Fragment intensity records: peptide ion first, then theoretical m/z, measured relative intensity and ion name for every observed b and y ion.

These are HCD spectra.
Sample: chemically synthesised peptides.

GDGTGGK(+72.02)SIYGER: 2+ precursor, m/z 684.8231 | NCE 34
173.056	12	b2
175.119	18	y1
230.077	11	b3
304.162	3	y2
331.125	5	b4
361.183	36	y3
388.146	2	b5
445.168	1	b6
462.743	2	y7^2
491.254	1	y8^2
519.764	1	y9^2
524.246	53	y4
570.288	2	y10^2
598.799	1	y11^2
637.330	25	y5
645.284	3	b7
724.362	98	y6
732.316	1	b8
845.400	1	b9
924.479	23	y7
981.500	46	y8
1038.521	100	y9
1139.569	7	y10
1196.591	6	y11

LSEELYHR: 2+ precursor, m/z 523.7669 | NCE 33
175.119	45	y1
201.123	26	b2
294.666	2	y4^2
312.178	19	y2
330.166	4	b3
359.188	2	y5^2
423.709	7	y6^2
459.209	10	b4
467.225	30	y7^2
475.241	48	y3
572.293	2	b5
588.325	50	y4
717.368	60	y5
846.410	67	y6
933.442	100	y7

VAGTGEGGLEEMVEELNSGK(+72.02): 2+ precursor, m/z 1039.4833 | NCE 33
171.113	40	b2
228.134	44	b3
329.182	19	b4
719.357	80	y6
848.400	100	y7
947.468	61	y8
1078.509	80	y9
1207.551	79	y10
1336.594	88	y11
1506.699	36	y13
1563.721	79	y14
1749.785	31	y16

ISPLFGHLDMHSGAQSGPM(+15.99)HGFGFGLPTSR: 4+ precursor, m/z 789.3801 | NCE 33
175.119	29	y1
201.123	27	b2
298.176	17	b3
460.251	48	y4
573.336	9	y5
588.301	21	y11^2
630.357	35	y6
710.346	11	y13^2
725.667	11	y21^3
777.425	14	y7
782.372	17	y15^2
834.447	61	y8
846.402	15	y16^2
866.397	30	y25^3
910.431	25	y18^2
915.420	54	y26^3
953.115	11	y27^3
953.947	28	y19^2
965.123	17	b28^3
981.515	42	y9
985.466	25	y28^3
1014.476	16	y29^3
1038.537	100	y10
1145.510	25	y22^2
1175.596	19	y11

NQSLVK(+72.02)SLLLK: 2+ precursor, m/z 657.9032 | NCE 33
147.113	25	y1
243.109	71	b2
260.197	25	y2
330.141	18	b3
373.281	18	y3
436.794	5	y7^2
443.225	8	b4
486.365	12	y4
493.336	3	y8^2
542.293	3	b5
573.397	42	y5
773.513	65	y6
872.582	69	y7
985.666	38	y8
1072.698	100	y9

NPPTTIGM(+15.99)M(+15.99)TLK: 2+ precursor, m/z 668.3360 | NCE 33
147.113	27	y1
212.103	38	b2
260.197	9	y2
309.156	15	b3
361.245	7	y3
410.203	5	b4
508.280	8	y4
562.788	30	y10^2
611.315	96	y11^2
624.335	2	b6
655.315	6	y5
712.337	92	y6
825.421	43	y7
926.469	41	y8
1027.516	41	y9
1124.569	100	y10
1221.622	2	y11

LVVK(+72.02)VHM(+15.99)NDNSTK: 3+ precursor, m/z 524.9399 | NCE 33
147.113	17	y1
213.160	43	b2
248.160	13	y2
335.193	8	y3
449.235	17	y4
481.703	24	y8^2
531.238	26	y9^2
564.262	2	y5
631.296	38	y10^2
678.305	16	y6
680.830	100	y11^2
730.364	24	y12^2
825.341	24	y7
962.400	32	y8
1061.468	28	y9
1261.584	3	y10

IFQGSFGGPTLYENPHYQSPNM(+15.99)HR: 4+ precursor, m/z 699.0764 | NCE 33
175.119	49	y1
261.160	29	b2
312.178	7	y2
389.218	17	b3
593.265	36	y9^2
641.791	62	y10^2
667.307	20	y16^3
670.309	23	y5
698.812	25	y11^2
754.345	17	y19^3
757.341	26	y6
763.334	33	y12^2
794.383	10	b8
844.865	100	y13^2
885.400	23	y7
901.407	58	y14^2
951.931	23	y15^2
992.484	13	b10
1000.458	15	y16^2
1028.968	13	y17^2
1048.463	56	y8
1057.479	35	y18^2
1185.522	8	y9
1282.575	34	y10
1396.618	8	y11